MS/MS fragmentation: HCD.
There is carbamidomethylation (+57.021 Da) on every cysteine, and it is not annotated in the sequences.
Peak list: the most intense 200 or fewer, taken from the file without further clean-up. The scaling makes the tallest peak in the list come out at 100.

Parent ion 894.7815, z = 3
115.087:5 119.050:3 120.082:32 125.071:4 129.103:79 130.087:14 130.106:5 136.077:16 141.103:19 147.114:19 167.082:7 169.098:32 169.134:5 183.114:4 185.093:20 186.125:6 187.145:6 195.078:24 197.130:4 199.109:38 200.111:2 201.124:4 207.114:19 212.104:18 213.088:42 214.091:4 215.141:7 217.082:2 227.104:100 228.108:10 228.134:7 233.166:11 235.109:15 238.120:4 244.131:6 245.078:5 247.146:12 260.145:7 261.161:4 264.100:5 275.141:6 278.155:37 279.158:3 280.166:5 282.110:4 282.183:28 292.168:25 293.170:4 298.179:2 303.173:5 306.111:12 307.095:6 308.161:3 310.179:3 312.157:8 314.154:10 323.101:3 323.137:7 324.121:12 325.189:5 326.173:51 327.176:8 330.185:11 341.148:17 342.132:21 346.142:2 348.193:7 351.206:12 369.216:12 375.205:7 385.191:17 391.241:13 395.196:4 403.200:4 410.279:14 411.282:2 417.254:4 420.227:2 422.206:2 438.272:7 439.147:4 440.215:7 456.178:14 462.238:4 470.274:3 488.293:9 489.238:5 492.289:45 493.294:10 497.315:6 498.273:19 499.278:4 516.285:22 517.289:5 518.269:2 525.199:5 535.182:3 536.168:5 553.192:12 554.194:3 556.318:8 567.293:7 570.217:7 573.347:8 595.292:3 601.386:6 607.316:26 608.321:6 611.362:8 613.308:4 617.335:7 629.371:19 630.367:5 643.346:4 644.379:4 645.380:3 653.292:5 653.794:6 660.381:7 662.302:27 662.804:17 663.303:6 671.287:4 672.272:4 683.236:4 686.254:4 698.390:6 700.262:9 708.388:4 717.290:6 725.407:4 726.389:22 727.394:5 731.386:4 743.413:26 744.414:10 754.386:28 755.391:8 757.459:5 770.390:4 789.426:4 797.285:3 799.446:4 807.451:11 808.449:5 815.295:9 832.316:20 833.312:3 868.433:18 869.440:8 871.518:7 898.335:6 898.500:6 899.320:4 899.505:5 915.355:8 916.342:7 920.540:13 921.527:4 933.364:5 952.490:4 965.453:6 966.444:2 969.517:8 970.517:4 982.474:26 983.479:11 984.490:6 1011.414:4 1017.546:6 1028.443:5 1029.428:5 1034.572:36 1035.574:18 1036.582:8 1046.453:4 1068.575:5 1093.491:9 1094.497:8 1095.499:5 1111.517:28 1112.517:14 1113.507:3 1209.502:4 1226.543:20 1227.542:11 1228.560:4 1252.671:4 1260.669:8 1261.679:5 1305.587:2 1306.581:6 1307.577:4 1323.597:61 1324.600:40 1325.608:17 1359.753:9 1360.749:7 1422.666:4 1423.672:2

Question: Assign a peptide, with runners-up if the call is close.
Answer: YKPALSFINPEVPDENNFDTLMK
Reliability: 0.99

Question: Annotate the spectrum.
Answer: 120.08 = imm. F, 129.10 = y1-18, 130.09 = y1-17, 130.11 = y1-18+i, 136.08 = imm. Y, 147.11 = y1, 260.15 = y2-18, 275.14 = b2-17, 278.16 = y2, 279.16 = y2+i, 282.18 = internal PAL, 292.17 = b2, 293.17 = b2+i, 308.16 = internal PEV-18, 312.16 = internal VPD, 323.14 = internal NPE-18, 324.12 = internal PDE-18, 325.19 = internal INP, 326.17 = internal PEV, 327.18 = internal PEV+i, 330.19 = internal LSF-18, 341.15 = internal NPE, 342.13 = internal PDE, 348.19 = internal LSF, 369.22 = internal PALS, 375.21 = internal FIN, 391.24 = y3, 410.28 = internal KPAL, 411.28 = internal KPAL+i, 440.22 = internal NPEV, 456.18 = internal PDEN, 462.24 = internal SFIN, 492.29 = y4, 493.29 = y4+i, 516.29 = internal PALSF, 517.29 = internal PALSF+i, 556.32 = b5-17, 570.22 = internal PDENN, 573.35 = b5, 607.32 = y5, 608.32 = y5+i, 629.37 = internal PALSFI, 643.35 = b6-17, 653.29 = y11-18(2+), 653.79 = y11-17(2+), 660.38 = b6, 662.30 = y11(2+), 662.80 = y11(2+)+i, 663.30 = y11(2+)+2i, 717.29 = internal PDENNF, 754.39 = y6, 755.39 = y6+i, 789.43 = b7-18, 807.45 = b7, 808.45 = b7+i, 868.43 = y7, 869.44 = y7+i, 920.54 = b8, 965.45 = y8-17, 982.47 = y8, 983.48 = y8+i, 984.49 = y8+2i, 1017.55 = b9-17, 1034.57 = b9, 1035.57 = b9+i, 1036.58 = b9+2i, 1111.52 = y9, 1112.52 = y9+i, 1226.54 = y10, 1227.54 = y10+i, 1260.67 = b11, 1261.68 = b11+i, 1305.59 = y11-18, 1306.58 = y11-17, 1307.58 = y11-17+i, 1323.60 = y11, 1324.60 = y11+i, 1325.61 = y11+2i, 1359.75 = b12, 1360.75 = b12+i, 1422.67 = y12, 1423.67 = y12+i